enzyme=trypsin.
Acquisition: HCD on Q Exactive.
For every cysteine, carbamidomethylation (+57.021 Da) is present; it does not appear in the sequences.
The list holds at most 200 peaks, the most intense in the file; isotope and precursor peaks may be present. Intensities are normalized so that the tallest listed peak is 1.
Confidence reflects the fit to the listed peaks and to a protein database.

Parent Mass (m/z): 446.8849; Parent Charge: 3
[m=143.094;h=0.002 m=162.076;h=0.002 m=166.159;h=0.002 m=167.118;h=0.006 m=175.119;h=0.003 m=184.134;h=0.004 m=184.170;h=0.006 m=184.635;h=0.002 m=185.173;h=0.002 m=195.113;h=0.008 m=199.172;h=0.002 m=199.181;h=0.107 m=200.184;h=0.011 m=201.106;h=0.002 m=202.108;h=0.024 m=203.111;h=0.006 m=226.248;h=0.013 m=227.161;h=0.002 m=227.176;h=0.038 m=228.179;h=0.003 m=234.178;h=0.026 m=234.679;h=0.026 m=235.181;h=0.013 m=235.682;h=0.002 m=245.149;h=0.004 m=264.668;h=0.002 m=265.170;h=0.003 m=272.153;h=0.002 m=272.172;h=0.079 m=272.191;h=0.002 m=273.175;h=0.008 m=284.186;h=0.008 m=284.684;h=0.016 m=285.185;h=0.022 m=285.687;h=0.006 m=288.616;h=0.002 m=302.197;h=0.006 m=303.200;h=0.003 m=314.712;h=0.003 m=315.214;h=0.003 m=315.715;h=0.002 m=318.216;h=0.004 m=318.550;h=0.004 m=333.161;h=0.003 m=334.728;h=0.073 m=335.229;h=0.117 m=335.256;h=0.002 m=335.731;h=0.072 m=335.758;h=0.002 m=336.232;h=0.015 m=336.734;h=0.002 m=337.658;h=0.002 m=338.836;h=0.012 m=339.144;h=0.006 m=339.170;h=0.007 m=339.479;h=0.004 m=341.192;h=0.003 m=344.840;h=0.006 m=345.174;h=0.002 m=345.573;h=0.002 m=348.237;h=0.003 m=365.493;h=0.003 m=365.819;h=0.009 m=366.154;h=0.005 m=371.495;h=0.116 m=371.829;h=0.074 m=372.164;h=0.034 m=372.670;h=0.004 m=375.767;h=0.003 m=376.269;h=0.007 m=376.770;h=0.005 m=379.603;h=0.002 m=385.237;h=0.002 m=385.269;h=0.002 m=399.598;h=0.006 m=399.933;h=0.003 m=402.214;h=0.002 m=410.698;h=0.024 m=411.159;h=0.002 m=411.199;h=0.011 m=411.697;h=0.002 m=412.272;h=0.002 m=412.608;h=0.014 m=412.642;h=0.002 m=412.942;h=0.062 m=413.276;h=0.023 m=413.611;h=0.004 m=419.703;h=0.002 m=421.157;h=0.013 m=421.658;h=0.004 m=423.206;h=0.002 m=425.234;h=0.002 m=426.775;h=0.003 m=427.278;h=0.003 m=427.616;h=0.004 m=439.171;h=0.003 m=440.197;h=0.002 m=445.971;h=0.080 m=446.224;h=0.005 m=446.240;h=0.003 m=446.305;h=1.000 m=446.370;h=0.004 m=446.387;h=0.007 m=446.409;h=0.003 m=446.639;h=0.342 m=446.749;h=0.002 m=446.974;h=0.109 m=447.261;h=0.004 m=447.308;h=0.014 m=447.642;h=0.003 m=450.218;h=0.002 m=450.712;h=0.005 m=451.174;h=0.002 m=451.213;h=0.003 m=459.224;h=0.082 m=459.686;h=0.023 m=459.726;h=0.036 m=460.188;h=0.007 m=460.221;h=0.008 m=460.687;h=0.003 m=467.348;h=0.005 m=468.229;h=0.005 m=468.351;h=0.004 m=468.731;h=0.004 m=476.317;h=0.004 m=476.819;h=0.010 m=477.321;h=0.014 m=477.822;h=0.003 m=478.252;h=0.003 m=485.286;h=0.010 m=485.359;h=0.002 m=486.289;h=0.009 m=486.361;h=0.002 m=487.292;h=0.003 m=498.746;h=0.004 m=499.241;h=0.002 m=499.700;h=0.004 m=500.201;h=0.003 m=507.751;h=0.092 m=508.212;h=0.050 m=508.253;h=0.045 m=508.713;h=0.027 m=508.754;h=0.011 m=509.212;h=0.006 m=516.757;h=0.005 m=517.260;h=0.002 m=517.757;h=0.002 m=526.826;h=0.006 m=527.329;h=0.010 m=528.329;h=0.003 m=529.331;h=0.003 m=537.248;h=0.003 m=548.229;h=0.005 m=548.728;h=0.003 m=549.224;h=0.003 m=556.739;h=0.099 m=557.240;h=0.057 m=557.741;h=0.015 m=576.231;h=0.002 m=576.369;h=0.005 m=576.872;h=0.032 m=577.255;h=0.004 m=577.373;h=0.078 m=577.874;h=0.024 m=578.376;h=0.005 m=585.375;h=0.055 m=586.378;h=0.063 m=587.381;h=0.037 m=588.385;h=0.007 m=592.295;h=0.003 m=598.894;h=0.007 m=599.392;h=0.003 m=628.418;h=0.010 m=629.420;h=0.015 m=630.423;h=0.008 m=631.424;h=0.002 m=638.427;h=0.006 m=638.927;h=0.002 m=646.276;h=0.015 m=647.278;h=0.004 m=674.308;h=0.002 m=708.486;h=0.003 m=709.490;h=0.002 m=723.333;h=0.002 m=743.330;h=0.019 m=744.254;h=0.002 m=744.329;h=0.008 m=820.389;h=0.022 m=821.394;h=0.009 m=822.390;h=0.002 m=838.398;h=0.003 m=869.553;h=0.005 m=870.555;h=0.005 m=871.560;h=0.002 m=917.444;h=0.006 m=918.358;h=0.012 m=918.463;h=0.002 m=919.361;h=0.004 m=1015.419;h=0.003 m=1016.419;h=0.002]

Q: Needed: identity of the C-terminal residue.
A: Residue: arginine (R).

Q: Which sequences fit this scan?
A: LLPPPMNHS(ph)PR (prob. 0.99)

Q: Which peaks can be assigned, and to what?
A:
| m/z | ion |
|---|---|
| 175.119 | y1 |
| 199.181 | a2 |
| 200.184 | a2 isotope |
| 227.176 | b2 |
| 228.179 | b2 isotope |
| 272.172 | y2 |
| 273.175 | y2 isotope |
| 288.616 | y4^2+ |
| 339.144 | y8^3+ |
| 339.479 | y8^3+ isotope |
| 341.192 | y3-H3PO4 |
| 371.495 | y9^3+ |
| 371.829 | y9^3+ isotope |
| 372.164 | y9^3+ 2nd isotope |
| 410.698 | y7-H3PO4^2+ |
| 411.159 | y6^2+ |
| 411.199 | y7-H3PO4^2+ isotope |
| 411.697 | y7-H3PO4^2+ 2nd isotope |
| 421.157 | y3-H2O |
| 423.206 | int PPPM |
| 439.171 | y3 |
| 440.197 | int PPMN |
| 451.174 | y7-NH3^2+ |
| 459.224 | y8-H3PO4^2+ |
| 459.686 | y7^2+ |
| 459.726 | y8-H3PO4^2+ isotope |
| 460.188 | y7^2+ isotope |
| 460.687 | y7^2+ 2nd isotope |
| 478.252 | y4-H3PO4 |
| 499.700 | y8-NH3^2+ |
| 500.201 | y8-NH3^2+ isotope |
| 507.751 | y9-H3PO4^2+ |
| 508.212 | y8^2+ |
| 508.253 | y9-H3PO4^2+ isotope |
| 508.713 | y8^2+ isotope |
| 508.754 | y9-H3PO4^2+ 2nd isotope |
| 509.212 | y8^2+ 2nd isotope |
| 537.248 | int PPPMN |
| 548.229 | y9-NH3^2+ |
| 548.728 | y9-NH3^2+ isotope |
| 549.224 | y9-NH3^2+ 2nd isotope |
| 556.739 | y9^2+ |
| 557.240 | y9^2+ isotope |
| 557.741 | y9^2+ 2nd isotope |
| 576.231 | y4 |
| 577.255 | int PPMNH |
| 592.295 | y5-H3PO4 |
| 674.308 | int PPPMNH |
| 723.333 | y6-H3PO4 |
| 744.254 | int PPMNHS(ph) |
| 820.389 | y7-H3PO4 |
| 821.394 | y7-H3PO4 isotope |
| 822.390 | y7-H3PO4 2nd isotope |
| 917.444 | y8-H3PO4 |
| 918.358 | y7 |
| 919.361 | y7 isotope |
| 1015.419 | y8 |
| 1016.419 | y8 isotope |